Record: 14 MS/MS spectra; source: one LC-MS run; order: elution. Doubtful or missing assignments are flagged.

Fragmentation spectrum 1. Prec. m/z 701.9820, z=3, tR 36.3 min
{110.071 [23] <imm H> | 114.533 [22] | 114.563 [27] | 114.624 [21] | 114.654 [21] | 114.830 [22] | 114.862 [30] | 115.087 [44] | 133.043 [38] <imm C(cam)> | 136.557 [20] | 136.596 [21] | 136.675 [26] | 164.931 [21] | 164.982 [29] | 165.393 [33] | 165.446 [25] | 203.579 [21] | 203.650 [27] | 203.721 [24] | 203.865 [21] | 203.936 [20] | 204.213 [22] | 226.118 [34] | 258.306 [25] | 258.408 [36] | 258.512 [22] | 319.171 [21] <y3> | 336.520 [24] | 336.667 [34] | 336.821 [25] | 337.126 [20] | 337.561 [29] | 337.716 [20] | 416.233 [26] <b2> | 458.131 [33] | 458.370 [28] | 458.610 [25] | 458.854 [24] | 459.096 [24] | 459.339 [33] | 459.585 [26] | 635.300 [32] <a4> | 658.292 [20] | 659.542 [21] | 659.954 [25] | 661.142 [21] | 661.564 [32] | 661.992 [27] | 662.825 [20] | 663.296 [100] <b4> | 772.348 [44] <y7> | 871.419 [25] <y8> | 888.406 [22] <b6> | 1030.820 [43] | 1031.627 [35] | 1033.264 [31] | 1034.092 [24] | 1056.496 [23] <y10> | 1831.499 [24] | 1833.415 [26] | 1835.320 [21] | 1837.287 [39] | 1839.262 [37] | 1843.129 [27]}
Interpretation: [+229.1629]-ADSC[+57.0215]PQC[+57.0215]GQVGC[+57.0215]VHSGR, strong
Elemental formula: C79[13C]4H135N28[15N]O29S3
Monoisotopic mass: 2102.9247 Da
Measured neutral mass: 2102.924 Da
Stretches of unproven order: A1-D2, S3-C4, P5-Q6, G8-Q9, G11-H14, S15-R17

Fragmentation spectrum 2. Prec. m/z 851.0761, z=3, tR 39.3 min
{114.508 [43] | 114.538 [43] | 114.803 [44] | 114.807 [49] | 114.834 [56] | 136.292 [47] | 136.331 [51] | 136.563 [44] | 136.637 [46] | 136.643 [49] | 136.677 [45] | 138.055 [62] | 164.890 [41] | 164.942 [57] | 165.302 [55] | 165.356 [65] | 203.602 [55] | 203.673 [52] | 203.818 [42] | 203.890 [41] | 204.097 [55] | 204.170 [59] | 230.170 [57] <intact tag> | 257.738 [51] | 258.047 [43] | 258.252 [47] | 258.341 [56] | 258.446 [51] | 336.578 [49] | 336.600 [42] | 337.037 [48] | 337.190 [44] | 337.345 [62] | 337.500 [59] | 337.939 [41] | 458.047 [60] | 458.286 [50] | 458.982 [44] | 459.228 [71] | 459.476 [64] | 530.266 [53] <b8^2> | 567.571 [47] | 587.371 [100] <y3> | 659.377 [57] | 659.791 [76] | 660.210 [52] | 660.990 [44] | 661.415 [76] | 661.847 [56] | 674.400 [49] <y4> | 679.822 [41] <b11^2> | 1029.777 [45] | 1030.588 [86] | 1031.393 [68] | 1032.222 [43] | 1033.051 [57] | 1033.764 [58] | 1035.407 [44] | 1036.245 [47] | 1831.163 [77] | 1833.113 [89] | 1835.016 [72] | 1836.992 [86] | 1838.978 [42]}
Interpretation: [+229.1629]-SRSEPSADSPDSPSSC[+57.0215]SPNK[+229.1629] with an M+1 precursor, weak
Measured neutral mass: 2550.206 Da (M+1 peak)

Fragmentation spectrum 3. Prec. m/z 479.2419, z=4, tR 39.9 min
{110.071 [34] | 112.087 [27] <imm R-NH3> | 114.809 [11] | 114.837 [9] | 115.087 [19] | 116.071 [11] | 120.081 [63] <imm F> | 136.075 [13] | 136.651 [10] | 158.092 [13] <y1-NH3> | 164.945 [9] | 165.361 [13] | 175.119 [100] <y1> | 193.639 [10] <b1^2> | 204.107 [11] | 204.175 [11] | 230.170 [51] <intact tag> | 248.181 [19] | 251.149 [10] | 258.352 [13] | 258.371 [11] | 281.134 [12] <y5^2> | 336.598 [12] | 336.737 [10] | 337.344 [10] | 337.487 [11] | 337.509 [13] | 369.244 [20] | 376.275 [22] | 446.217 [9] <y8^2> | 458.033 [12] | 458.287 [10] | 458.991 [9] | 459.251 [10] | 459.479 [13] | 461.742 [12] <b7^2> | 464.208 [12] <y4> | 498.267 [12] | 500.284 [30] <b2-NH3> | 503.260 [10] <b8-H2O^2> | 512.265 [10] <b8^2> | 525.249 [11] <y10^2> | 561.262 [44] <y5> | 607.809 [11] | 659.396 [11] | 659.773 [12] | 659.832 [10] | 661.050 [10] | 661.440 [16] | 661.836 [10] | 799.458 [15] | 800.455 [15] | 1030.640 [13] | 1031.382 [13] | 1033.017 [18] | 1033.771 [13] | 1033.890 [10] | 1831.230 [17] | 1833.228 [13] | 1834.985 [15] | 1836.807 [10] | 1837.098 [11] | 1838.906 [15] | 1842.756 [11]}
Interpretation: [+229.1629]-RMFGGSGTSSRPSSN[+0.9840]R, strong
Elemental formula: C74[13C]4H129N26[15N]O27S
Monoisotopic mass: 1912.9376 Da
Measured neutral mass: 1912.938 Da
Stretches of unproven order: M2-S6, S9-R11, S13-N15

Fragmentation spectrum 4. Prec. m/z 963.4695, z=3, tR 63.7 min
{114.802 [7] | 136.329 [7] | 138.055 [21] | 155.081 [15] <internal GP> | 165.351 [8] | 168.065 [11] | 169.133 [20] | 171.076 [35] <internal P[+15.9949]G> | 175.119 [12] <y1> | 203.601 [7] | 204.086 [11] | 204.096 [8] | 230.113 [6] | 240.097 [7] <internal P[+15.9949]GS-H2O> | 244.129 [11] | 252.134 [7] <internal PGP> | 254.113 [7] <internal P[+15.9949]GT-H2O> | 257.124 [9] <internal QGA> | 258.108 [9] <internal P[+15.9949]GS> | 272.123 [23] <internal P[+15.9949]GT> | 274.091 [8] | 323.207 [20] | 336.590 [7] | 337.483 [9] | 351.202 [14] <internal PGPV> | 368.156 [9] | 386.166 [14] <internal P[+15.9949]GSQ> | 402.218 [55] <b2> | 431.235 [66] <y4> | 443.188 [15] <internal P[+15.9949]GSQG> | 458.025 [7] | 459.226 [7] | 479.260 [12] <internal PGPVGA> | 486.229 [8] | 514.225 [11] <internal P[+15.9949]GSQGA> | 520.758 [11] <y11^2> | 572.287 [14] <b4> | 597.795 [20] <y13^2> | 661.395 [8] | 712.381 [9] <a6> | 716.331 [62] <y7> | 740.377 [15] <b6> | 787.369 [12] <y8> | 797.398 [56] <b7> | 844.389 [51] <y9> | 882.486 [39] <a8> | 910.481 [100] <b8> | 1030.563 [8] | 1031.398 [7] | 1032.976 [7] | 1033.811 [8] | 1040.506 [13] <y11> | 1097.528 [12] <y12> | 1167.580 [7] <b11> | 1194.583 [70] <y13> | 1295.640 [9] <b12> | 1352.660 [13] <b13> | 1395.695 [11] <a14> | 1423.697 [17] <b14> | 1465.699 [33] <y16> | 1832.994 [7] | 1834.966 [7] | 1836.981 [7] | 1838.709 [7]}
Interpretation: [+229.1629]-GDP[+15.9949]GPAGLP[+15.9949]GSQGAP[+15.9949]GTPGPVGAP[+15.9949]GDAGQR, moderate
Measured neutral mass: 2887.387 Da

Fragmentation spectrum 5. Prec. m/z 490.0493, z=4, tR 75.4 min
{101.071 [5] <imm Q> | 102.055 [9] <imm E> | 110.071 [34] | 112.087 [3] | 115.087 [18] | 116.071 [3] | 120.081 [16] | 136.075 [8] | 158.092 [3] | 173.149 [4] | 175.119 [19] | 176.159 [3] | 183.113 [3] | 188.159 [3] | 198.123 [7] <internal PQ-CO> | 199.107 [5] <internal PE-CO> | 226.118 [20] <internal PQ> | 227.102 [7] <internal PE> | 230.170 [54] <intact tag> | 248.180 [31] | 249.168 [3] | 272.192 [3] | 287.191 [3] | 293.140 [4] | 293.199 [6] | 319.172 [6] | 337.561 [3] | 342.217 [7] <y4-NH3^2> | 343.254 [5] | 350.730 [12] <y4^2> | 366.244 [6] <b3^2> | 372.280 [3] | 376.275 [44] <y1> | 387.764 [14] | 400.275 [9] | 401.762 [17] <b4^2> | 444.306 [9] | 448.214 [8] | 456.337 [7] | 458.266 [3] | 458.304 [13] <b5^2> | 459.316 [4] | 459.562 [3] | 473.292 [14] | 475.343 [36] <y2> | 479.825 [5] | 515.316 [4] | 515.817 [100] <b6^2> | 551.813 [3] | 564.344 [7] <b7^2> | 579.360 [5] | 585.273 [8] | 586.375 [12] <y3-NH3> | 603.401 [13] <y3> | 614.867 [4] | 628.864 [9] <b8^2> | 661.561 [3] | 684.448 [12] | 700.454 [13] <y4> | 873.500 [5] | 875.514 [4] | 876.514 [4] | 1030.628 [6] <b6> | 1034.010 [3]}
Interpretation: [+229.1629]-K[+229.1629]GSALDPEPQVK[+229.1629] with an M+1 precursor, very strong
Elemental formula: C79[13C]12H153N18[15N]3O25
Monoisotopic mass: 1955.1660 Da
Measured neutral mass: 1956.168 Da (M+1 peak)
Stretches of unproven order: K1-S3

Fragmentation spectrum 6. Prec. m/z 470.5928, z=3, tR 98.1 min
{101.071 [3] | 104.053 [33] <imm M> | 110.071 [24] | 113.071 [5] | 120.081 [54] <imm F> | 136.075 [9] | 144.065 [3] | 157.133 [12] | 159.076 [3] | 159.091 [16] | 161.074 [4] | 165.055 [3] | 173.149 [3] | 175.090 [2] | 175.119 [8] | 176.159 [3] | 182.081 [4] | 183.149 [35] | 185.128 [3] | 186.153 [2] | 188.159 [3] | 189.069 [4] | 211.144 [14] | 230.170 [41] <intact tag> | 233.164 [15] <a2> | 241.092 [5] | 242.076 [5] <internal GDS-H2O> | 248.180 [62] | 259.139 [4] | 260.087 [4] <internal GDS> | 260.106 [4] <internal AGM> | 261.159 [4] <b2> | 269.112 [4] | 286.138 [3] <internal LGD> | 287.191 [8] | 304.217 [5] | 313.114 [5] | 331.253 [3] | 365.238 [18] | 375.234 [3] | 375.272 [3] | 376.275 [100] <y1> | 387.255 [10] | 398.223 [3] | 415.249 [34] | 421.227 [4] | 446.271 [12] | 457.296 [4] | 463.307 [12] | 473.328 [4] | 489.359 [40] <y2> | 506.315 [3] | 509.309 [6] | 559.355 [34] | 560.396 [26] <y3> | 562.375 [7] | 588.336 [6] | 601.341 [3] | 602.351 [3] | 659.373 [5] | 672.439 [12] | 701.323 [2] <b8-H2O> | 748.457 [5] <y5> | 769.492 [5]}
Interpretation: FLGDSAAGMAIK[+229.1629], moderate
Measured neutral mass: 1408.757 Da

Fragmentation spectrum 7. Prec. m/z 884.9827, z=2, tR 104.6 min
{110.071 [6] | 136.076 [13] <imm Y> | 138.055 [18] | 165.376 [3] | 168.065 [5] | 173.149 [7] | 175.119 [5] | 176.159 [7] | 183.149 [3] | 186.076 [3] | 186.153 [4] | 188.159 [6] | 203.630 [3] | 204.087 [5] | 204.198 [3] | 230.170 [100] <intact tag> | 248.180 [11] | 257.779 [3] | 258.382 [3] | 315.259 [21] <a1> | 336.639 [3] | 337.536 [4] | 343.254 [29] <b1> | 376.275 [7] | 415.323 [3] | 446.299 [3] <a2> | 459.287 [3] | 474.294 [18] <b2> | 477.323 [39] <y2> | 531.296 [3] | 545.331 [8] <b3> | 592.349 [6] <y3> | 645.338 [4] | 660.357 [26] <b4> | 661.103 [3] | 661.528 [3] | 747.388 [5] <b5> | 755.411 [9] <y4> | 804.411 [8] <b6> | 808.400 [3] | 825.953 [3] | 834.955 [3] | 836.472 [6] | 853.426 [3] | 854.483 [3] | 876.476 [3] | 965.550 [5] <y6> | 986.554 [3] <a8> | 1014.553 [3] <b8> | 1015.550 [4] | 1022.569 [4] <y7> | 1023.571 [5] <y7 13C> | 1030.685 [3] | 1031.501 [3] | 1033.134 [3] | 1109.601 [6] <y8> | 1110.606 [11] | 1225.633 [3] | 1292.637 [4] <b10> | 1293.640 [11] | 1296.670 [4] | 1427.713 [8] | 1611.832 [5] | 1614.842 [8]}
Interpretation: [+229.1629]-IMADSGPIYDK[+229.1629]T, very strong
Elemental formula: C73[13C]8H131N15[15N]2O24S
Monoisotopic mass: 1767.9483 Da
Measured neutral mass: 1767.951 Da
Stretches of unproven order: P7-I8, K11-T12

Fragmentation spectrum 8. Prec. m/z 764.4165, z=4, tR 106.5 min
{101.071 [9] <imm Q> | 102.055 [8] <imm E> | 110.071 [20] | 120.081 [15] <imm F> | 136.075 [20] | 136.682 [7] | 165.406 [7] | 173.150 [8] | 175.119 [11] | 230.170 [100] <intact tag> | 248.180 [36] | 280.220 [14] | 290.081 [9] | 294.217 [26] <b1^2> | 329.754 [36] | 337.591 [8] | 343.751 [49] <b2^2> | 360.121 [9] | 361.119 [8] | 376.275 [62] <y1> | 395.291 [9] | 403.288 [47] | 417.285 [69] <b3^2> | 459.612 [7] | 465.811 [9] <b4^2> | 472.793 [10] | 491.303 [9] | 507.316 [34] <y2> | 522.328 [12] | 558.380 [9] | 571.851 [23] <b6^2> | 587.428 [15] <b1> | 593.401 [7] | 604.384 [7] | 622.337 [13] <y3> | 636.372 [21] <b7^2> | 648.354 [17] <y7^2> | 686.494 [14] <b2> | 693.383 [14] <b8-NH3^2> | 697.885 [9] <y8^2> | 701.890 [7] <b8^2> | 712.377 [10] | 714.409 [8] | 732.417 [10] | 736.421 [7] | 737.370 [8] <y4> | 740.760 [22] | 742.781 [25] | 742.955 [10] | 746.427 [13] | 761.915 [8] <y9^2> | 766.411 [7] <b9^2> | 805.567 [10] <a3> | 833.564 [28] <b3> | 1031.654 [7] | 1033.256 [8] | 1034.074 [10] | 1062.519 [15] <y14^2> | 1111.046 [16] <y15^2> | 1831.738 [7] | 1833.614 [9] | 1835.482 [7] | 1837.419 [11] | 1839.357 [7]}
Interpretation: [+229.1629]-K[+229.1629]VFPPDEMEQVSNK[+229.1629]DDMK[+229.1629] with an M+1 precursor, very strong
Elemental formula: C123[13C]16H225N27[15N]4O40S2
Monoisotopic mass: 3052.6385 Da
Measured neutral mass: 3053.637 Da (M+1 peak)
Stretches of unproven order: P5-D6, S12-K14

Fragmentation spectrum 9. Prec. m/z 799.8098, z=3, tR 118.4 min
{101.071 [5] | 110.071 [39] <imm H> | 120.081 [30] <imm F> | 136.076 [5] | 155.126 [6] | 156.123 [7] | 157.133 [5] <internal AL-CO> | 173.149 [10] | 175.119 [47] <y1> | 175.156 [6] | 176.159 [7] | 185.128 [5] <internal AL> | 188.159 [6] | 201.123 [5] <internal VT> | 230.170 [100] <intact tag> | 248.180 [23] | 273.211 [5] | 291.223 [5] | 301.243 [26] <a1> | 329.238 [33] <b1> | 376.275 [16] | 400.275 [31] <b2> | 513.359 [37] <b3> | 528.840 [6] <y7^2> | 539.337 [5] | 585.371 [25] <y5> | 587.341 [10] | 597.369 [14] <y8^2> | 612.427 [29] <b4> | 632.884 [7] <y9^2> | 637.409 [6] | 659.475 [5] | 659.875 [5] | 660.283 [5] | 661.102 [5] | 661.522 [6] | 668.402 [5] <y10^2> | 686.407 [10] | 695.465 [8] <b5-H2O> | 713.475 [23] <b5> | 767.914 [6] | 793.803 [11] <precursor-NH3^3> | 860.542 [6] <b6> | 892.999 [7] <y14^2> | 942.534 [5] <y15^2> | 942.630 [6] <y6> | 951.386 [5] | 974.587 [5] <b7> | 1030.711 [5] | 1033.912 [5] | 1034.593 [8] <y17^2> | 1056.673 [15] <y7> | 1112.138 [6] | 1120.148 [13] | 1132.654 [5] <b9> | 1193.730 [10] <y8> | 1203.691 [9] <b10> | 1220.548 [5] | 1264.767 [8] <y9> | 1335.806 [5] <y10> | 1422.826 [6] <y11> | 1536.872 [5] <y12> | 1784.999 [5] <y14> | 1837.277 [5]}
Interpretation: [+229.1629]-VALVTFNSAAHNK[+229.1629]PSLIR with an M+1 precursor, very strong
Elemental formula: C103[13C]8H184N28[15N]2O28
Monoisotopic mass: 2395.4105 Da
Measured neutral mass: 2396.408 Da (M+1 peak)
Stretches of unproven order: P14-I17

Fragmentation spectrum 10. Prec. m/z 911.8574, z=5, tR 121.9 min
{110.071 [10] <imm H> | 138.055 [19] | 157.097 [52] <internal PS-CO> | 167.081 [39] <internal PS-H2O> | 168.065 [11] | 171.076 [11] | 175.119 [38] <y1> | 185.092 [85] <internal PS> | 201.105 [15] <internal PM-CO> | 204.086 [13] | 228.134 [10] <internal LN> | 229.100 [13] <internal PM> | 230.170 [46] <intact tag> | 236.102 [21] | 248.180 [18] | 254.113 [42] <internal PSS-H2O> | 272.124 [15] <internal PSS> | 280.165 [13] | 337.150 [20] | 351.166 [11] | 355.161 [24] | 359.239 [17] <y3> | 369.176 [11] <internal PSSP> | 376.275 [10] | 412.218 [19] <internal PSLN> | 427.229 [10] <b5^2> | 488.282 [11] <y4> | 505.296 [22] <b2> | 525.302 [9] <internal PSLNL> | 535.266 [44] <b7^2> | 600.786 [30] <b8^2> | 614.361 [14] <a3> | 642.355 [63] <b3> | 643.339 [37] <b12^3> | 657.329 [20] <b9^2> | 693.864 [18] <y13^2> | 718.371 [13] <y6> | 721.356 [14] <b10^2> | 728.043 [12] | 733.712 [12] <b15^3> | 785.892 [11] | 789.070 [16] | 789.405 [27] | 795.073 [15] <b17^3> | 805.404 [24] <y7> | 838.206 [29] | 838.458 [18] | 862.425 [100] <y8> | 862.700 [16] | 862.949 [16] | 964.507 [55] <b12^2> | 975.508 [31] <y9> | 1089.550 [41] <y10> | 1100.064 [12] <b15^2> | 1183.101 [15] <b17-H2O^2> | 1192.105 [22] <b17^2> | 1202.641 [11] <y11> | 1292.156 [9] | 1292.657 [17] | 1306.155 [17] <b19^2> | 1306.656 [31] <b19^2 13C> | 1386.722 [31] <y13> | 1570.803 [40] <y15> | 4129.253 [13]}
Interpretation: [+229.1629]-FQHPNTDMLQEK[+229.1629]PSSPSPMPSSTPSPSLNLGSTEEAIR with an M+2 precursor, very strong
Elemental formula: C190[13C]8H316N50[15N]2O66S2
Monoisotopic mass: 4552.2620 Da
Measured neutral mass: 4554.251 Da (M+2 peak)
Stretches of unproven order: F1-Q2, P4-N5, T6-D7, E11-K12, P13-S15, P16-S17, P18-M19, P20-T23, P24-S25, P26-S27, T33-E34, A36-I37

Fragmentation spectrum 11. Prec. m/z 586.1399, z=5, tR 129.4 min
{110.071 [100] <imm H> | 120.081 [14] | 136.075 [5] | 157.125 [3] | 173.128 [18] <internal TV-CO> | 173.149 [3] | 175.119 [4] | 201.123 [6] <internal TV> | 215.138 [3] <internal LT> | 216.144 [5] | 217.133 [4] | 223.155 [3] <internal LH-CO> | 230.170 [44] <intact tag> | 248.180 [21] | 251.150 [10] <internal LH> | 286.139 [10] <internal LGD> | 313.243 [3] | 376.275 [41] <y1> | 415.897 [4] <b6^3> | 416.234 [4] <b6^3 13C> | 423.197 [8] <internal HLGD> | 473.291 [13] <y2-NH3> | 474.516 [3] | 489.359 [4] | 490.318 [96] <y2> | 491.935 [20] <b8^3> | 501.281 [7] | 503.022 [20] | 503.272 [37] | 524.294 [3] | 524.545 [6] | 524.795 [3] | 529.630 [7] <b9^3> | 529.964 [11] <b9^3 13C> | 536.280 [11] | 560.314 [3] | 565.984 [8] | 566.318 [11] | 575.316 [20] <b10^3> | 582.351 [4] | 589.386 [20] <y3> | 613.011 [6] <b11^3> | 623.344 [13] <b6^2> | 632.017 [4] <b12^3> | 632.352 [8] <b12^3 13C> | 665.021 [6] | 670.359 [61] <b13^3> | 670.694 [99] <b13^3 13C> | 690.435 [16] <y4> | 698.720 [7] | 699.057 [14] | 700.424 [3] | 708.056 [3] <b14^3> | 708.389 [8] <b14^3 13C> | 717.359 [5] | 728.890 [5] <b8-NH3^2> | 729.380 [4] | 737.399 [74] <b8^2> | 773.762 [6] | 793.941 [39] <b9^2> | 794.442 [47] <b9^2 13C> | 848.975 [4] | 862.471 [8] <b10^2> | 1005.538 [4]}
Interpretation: [+229.1629]-K[+229.1629]EREEDIDLHLGDILTVNK[+229.1629] with an M+2 precursor, very strong
Elemental formula: C120[13C]12H221N30[15N]3O40
Monoisotopic mass: 2923.6587 Da
Measured neutral mass: 2925.663 Da (M+2 peak)
Stretches of unproven order: K1-D6, I7-D8

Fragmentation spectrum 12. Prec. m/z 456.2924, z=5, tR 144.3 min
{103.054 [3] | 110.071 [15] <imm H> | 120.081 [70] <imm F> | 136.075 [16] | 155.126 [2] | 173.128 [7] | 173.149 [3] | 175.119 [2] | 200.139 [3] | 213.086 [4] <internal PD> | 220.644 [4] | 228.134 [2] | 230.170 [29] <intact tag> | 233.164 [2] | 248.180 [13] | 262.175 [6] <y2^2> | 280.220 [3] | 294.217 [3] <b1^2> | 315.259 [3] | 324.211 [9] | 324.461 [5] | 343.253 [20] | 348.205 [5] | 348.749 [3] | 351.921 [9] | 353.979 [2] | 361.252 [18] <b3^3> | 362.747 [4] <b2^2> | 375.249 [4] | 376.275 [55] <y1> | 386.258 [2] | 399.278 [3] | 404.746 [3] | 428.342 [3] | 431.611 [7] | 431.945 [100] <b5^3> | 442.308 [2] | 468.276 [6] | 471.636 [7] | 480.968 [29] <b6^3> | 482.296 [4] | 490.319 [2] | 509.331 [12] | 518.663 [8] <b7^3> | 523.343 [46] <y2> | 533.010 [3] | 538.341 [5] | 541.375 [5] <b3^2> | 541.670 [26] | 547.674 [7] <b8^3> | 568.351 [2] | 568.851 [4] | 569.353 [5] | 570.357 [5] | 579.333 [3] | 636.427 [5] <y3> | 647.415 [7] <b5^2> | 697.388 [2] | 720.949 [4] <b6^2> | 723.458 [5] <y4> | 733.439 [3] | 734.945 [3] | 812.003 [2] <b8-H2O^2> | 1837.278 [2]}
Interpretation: [+229.1629]-K[+229.1629]HK[+229.1629]PDFISLFK[+229.1629] with an M+1 precursor, very strong
Elemental formula: C98[13C]16H182N20[15N]4O23
Monoisotopic mass: 2275.4228 Da
Measured neutral mass: 2276.426 Da (M+1 peak)
Stretches of unproven order: P4-D5

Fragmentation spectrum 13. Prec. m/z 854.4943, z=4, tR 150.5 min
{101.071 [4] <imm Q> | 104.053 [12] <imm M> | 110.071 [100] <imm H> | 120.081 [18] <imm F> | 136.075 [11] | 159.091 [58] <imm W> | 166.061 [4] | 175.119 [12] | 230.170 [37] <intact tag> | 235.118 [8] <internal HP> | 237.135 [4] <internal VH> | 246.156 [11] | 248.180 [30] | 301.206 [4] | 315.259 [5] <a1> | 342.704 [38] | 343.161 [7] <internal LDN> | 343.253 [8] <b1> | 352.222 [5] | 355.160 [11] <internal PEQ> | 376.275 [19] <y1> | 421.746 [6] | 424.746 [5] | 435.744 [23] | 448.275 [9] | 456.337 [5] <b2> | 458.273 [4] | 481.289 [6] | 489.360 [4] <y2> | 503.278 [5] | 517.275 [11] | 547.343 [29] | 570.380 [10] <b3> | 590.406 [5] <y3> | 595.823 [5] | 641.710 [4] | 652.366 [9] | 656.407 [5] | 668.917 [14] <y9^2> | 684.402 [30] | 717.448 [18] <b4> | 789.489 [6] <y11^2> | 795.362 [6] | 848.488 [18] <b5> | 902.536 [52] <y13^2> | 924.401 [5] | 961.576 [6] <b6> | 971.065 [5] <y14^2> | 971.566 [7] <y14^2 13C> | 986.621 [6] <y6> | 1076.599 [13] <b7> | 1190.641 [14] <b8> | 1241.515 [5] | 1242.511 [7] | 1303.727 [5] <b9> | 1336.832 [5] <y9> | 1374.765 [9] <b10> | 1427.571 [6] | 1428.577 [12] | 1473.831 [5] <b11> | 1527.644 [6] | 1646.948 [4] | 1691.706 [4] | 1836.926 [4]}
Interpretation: [+229.1629]-LLNFMLDNLAVHPEQLPPRPWITLK[+229.1629] with an M+1 precursor, very strong
Elemental formula: C155[13C]8H259N37[15N]2O38S
Monoisotopic mass: 3412.9463 Da
Measured neutral mass: 3413.948 Da (M+1 peak)
Stretches of unproven order: P13-E14, Q15-L16, P17-R19, P20-I22

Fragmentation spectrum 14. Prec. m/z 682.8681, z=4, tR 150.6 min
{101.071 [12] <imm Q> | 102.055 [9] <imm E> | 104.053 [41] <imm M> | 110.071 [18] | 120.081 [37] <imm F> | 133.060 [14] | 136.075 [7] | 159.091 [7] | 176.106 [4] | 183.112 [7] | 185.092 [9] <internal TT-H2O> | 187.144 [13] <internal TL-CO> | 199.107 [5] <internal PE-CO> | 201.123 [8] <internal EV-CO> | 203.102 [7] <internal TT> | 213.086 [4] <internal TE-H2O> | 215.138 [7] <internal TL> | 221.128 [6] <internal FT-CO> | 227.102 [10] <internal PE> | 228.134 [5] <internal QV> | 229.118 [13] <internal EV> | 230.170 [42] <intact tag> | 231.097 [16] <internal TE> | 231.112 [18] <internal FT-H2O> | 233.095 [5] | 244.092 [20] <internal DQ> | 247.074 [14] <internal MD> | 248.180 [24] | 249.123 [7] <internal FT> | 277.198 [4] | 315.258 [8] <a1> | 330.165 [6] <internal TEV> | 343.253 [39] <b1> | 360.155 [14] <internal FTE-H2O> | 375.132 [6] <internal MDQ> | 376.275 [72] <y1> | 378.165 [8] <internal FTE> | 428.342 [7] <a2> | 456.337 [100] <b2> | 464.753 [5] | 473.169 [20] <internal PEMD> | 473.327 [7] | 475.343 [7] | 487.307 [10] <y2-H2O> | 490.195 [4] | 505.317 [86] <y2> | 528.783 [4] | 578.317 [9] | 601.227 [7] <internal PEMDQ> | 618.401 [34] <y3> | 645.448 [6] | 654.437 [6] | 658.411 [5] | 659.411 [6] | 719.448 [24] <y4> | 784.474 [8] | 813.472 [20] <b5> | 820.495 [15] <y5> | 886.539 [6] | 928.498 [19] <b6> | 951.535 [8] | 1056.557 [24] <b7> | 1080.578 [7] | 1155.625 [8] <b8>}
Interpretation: [+229.1629]-LIPEMDQVFTEVEM[+15.9949]TTLEK[+229.1629] with an M+1 precursor, strong
Elemental formula: C115[13C]8H201N23[15N]2O39S2
Monoisotopic mass: 2726.4164 Da
Measured neutral mass: 2727.443 Da (M+1 peak)
Stretches of unproven order: P3-M5, F9-M14

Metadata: Source organism: Mus musculus. Primary mouse lung fibroblasts were adapted for two weeks to different temperatures and medium osmolarities to study proteome and phosphoproteome adaptation to changes in water potential. Ten samples (five conditions in duplicate) were TMT-labelled, pooled and fractionated. Sample details: material: primary lung fibroblasts; tmt channels: control, hypoosmotic, hyperosmotic, low temperature, high temperature (duplicates) mixed in one run. Protease used: trypsin. Tandem mass spectra were obtained on Q Exactive by means of HCD fragmentation.